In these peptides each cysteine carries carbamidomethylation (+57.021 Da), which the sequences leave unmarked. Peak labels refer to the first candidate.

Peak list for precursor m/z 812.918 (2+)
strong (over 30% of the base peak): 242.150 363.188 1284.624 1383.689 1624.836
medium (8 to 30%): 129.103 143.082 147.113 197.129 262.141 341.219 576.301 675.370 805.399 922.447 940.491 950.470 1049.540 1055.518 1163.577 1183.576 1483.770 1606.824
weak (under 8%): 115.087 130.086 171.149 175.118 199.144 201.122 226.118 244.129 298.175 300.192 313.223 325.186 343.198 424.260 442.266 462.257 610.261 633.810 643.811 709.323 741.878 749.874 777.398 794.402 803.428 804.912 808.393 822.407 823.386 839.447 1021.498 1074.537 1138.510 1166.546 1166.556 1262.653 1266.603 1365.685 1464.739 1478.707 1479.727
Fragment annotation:
115.087 → a(2)
129.103 → y(1)-H2O
130.086 → y(1)-NH3
143.082 → b(2)
147.113 → y(1)
171.149 → int VV-CO
199.144 → int VV
201.122 → int VT
242.150 → b(3)
244.129 → y(2)-H2O
262.141 → y(2)
300.192 → int VVT
313.223 → a(4)
341.219 → b(4)
363.188 → y(3)
424.260 → b(5)-H2O
442.266 → b(5)
462.257 → y(4)
576.301 → y(5)
633.810 → y(11)-H2O 2+
675.370 → y(6)
741.878 → y(13) 2+
777.398 → y(14) 2+
803.428 → y(7)
822.407 → b(8)
940.491 → y(8)
950.470 → b(9)
1049.540 → b(10)
1055.518 → y(9)
1163.577 → b(11)
1166.546 → y(10)-NH3
1183.576 → y(10)
1262.653 → b(12)
1266.603 → y(11)-H2O
1284.624 → y(11)
1365.685 → y(12)-H2O
1383.689 → y(12)
1464.739 → y(13)-H2O
1624.836 → parent
Call: AAVVTQDHQVNVTDK
Confidence in the match: secure
Mods: none | Formula: C68H113N21O25 | Theoretical neutral mass: 1623.8216 Da | Share of listed intensity explained: 81% | Cleavages seen: 14 of 14 | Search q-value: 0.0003 | Neutral mass: 1623.821 Da | Order not fixed by the main ion series: none

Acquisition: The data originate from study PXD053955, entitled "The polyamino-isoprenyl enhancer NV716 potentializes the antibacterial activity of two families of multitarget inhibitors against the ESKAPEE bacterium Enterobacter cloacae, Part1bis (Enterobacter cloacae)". The material is from Enterobacter cloacae. Digestion was done with trypsin. The mass spectrometer was Q Exactive Plus. These are deconvoluted peaks, so an ion of higher charge, the precursor included, can appear at its 1+ m/z.